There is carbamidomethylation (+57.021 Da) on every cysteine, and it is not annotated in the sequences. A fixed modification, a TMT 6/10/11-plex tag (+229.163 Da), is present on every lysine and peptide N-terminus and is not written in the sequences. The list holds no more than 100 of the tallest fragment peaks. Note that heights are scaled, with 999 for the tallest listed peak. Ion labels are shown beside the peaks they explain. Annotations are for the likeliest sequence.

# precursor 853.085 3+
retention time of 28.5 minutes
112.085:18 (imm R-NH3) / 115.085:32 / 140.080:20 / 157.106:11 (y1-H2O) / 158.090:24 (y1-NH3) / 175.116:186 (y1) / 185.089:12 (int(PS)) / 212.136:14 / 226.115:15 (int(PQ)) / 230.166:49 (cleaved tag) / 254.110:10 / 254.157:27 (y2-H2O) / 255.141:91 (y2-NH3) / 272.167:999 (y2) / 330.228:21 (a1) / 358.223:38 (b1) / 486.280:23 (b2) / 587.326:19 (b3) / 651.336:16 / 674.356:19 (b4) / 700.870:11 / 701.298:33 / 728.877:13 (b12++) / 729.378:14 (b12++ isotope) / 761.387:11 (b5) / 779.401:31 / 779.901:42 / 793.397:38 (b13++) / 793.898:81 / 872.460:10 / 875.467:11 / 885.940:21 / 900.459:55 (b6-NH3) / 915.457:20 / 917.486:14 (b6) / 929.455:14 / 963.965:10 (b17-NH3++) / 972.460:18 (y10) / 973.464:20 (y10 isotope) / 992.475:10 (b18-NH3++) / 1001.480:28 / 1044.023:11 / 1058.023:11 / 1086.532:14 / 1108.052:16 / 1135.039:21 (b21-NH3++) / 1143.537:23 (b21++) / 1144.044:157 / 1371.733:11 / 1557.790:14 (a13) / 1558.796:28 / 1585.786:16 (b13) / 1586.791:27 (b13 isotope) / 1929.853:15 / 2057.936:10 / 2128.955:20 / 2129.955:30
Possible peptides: {"QQTSSRPQASVGEPSSSGLGDPR": "90%"}
Elemental formula: C101[13C]4H174N33[15N]O40
Theoretical neutral mass: 2556.2731 Da
Backbone bonds with an ion: 10 of 22
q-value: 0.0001
Protein: Zinc finger CCCH domain-containing protein 4 (Zc3h4, Q6ZPZ3)
Location: 835-857
Precursor neutral mass: 2556.233 Da

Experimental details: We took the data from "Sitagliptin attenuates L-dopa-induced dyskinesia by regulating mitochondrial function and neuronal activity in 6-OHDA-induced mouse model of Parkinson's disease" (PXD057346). Species: Mus musculus. Striatal proteins digested on S-Trap with trypsin/LysC, TMT 11-plex labelled, pooled, high-pH reversed-phase fractionated into 24 fractions; nanoLC on C18 with Orbitrap Exploris 240 plus FAIMS Pro (CV -45/-60), HCD MS/MS. Conditions of this sample: run type: fraction series; material: striatum; mixed conditions: vehicle + L-dopa and sitagliptin + L-dopa; fraction: fraction 01. Proteins were cut into peptides with trypsin. For these measurements the instrument was Orbitrap Exploris 240 and fragmentation was done by HCD.